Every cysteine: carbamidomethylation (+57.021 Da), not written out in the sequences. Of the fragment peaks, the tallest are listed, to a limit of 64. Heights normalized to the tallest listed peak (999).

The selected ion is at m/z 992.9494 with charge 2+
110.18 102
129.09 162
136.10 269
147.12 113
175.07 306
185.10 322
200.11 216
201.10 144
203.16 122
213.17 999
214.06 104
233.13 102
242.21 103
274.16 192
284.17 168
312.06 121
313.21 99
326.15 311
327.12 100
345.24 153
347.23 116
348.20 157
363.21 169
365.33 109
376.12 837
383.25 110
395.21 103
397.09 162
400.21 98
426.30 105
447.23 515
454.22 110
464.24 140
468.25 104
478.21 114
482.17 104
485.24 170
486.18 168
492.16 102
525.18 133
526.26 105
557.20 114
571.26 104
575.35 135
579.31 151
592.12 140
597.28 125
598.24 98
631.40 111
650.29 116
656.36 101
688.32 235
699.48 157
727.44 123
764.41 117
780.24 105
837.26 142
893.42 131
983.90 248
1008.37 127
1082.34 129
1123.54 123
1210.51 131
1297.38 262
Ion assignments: y1 +R 175.07; y2 +V 274.16; y3 +A 345.24; y4 +F 492.16; y5 +S 579.31; y6 +A 650.29; y7 +N 764.41; y8 +E 893.42; y9 +D 1008.37; y10 +D 1123.54; y11 +S 1210.51; b2 +[Delta:H(2)C(2)]-DA 213.17; b3 +Y 376.12; b4 +A 447.23; b5 +Q 575.35; b6 +L 688.32; b5-H2O 557.20; a2 185.10; a3 348.20; precursor-H2O²⁺ 983.90; imm Y 136.10
What it could be: {"[Delta:H(2)C(2)]-DAYAQLSSDDENASFAVR": "fairly high, 90%"}
Modified residues: an acetaldehyde adduct on the N-terminus
Theoretical neutral mass: 1983.8810 Da
Intensity explained: 49%
Backbone bonds with an ion: 16 of 17
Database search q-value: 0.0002
Neutral mass: 1983.884 Da

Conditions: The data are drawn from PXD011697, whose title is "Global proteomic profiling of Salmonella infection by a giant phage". The biological material was derived from Salmonella phage SPN3US. Sample conditions: material: cells; medium: M9CA medium with glucose. Proteolytic enzyme: trypsin. Acquisition instrument: Orbitrap Fusion Lumos. Expect fragment mass errors of up to 0.5 m/z.